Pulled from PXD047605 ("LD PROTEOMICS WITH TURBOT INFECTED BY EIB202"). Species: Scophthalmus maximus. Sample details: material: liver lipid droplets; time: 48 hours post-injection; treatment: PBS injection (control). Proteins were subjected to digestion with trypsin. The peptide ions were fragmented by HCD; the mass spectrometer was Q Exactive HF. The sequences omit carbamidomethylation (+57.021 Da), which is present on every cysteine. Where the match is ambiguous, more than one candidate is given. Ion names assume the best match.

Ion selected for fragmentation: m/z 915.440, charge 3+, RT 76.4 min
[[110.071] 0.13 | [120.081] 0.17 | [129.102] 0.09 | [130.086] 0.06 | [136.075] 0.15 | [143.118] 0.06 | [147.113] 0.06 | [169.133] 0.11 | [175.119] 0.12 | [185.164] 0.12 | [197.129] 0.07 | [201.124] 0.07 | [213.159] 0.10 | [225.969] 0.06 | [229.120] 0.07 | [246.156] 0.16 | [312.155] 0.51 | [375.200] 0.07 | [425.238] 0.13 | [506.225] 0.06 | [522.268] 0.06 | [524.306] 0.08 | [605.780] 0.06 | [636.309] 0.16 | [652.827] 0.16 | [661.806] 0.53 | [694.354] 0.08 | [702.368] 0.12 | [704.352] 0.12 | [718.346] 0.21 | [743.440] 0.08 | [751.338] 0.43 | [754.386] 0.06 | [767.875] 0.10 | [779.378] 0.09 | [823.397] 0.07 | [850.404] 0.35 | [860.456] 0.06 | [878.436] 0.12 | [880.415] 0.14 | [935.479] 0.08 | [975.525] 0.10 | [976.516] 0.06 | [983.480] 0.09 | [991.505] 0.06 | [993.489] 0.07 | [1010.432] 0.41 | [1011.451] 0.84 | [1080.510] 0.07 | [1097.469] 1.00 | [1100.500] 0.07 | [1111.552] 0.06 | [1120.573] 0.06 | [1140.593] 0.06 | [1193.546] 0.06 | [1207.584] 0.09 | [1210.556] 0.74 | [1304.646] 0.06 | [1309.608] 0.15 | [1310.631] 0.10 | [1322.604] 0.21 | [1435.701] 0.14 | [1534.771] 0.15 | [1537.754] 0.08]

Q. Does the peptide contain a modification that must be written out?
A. Modifications to report: none.

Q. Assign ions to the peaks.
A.
  175.119 y1
  246.156 y2
  375.200 y3
  522.268 y4
  636.309 y5
  751.338 y6
  850.404 y7
  1010.432 y8
  1097.469 y9
  1210.556 y10
  605.780 y10²⁺
  1309.608 y11
  1537.754 y13
  201.124 b2
  694.354 b7
  823.397 b8
  880.415 b9
  1011.451 b10
  506.225 b10²⁺
  1207.584 b12
  1322.604 b13
  661.806 b13²⁺
  1435.701 b14
  718.346 b14²⁺
  1534.771 b15
  767.875 b15²⁺
  1193.546 y10-NH3
  169.133 internal PV-CO
  185.164 internal LV-CO
  197.129 internal PV
  213.159 internal LV
  229.120 internal DL
  312.155 internal PVD
  425.238 internal PVDL
  524.306 internal PVDLV
  110.071 imm(H)
  120.081 imm(F)

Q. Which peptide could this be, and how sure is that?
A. ISHGGLEEGMPVDLVLSCVDNFEAR [confident]

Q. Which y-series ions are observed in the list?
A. y1, y2, y3, y4, y5, y6, y7, y8, y9, y10, y11 and y13.

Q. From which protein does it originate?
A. Ubiquitin-like modifier-activating enzyme 5 (UBA5, A0A8D3ALL0), residues 157 to 181 (other genes whose proteins hold it: 1).

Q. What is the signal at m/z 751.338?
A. m/z 751.338: y6, the last 6 residues (DNFEAR), charge 1+.